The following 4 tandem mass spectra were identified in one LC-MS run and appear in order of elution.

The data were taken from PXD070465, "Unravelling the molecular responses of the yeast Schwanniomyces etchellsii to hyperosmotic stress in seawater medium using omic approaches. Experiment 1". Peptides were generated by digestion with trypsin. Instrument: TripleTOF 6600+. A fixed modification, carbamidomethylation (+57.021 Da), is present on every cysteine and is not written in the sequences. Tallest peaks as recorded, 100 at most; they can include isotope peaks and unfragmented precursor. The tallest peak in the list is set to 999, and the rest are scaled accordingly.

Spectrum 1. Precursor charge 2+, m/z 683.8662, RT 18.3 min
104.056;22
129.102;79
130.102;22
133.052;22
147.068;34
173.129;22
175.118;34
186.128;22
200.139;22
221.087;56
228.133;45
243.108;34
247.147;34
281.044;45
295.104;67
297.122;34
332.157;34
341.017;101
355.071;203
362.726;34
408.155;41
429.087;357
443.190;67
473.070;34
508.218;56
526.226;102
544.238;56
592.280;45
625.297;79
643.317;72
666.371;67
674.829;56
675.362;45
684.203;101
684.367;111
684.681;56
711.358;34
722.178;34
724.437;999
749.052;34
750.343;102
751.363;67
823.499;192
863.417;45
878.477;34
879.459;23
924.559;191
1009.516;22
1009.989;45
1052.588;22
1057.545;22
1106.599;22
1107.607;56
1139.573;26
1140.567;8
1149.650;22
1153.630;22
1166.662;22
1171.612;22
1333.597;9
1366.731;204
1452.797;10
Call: EANQTVPPELLR
Confidence: probable
Modified residues: none; Calculated mass: 1365.7252 Da; Mass error: -5.4 ppm
Fragment matches:
y1 +R: 175.12
y6: 724.44
y6++: 362.73
y7 +V: 823.50
y8 +T: 924.56
y10 +NQ: 1166.66
b4: 443.19
b5 +T: 544.24
b6 +V: 643.32
y10-NH3: 1149.65
b3-H2O: 297.12
b5-H2O: 526.23
b6-H2O: 625.30
precursor-NH3++: 675.36
precursor: 1366.73
internal-NQ: 243.11

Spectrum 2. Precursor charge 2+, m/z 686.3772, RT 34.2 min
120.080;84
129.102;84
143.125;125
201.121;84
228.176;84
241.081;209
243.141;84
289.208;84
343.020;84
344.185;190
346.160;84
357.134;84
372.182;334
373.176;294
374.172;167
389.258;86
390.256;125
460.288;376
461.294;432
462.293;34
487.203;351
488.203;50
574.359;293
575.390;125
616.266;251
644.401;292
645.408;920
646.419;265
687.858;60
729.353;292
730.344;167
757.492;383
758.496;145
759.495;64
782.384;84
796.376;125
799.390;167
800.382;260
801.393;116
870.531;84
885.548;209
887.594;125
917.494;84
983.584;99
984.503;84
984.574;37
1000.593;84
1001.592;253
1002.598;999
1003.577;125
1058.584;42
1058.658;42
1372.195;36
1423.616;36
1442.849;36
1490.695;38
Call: [Acetyl]-TDIDQLAIATIR
Confidence: confident
Modified residues: acetylation on the N-terminus; Calculated mass: 1370.7405 Da; Mass error: -0.5 ppm
Fragment matches:
y3 +TIR: 389.26
y4 +A: 460.29
y6 +AI: 644.40
y7 +L: 757.49
y8 +Q: 885.55
y9 +D: 1000.59
b3 +[Acetyl]-TDI: 372.18
b4 +D: 487.20
b7 +QLA: 799.39
b2-H2O: 241.08
a3: 344.19
b4 isotope: 488.20
y7 isotope: 758.50
y7 2nd isotope: 759.50

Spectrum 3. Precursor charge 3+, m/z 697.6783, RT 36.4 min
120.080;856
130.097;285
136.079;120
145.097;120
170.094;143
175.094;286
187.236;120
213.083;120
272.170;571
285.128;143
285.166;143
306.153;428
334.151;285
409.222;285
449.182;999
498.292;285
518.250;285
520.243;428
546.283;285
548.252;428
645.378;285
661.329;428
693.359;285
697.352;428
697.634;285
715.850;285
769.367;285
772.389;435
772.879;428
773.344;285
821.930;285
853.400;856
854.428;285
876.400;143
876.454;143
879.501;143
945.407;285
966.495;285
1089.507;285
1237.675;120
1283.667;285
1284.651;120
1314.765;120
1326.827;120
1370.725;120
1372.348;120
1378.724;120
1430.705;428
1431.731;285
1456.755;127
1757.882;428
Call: FWDVIFDTTIDDTIHPR
Confidence: probable
Modified residues: none; Calculated mass: 2090.0109 Da; Mass error: +1.0 ppm
Fragment matches:
y2 +PR: 272.17
y3 +H: 409.22
y7: 853.40
y8 +I: 966.50
y12: 1430.71
y12++: 715.85
y13++ +I: 772.39
y14++ +V: 821.93
y15 +D: 1757.88
b2 +FW: 334.15
b3 +D: 449.18
b4 +V: 548.25
b5 +I: 661.33
a2: 306.15
imm F: 120.08

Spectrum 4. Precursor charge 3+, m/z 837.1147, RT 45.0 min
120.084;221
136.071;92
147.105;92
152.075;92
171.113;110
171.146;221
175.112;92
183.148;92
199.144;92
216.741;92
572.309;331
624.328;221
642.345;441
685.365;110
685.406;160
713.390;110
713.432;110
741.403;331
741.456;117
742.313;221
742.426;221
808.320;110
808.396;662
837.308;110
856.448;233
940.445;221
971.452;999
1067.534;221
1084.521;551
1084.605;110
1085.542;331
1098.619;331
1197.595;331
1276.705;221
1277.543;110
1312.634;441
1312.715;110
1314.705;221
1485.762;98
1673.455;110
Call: VVVESGAVPLFVDLLYSQSMEVK
Confidence: probable
Modified residues: none; Calculated mass: 2508.3186 Da; Mass error: +1.5 ppm
Fragment matches:
y7: 808.40
y8 +Y: 971.45
y9 +L: 1084.52
y10 +L: 1197.60
y11 +D: 1312.63
b2 +VV: 199.14
b7: 642.35
b8 +V: 741.40
b11 +PLF: 1098.62
b13 +VD: 1312.72
b7-H2O: 624.33
a2: 171.15
internal-AV: 171.11
internal-PLFVD: 572.31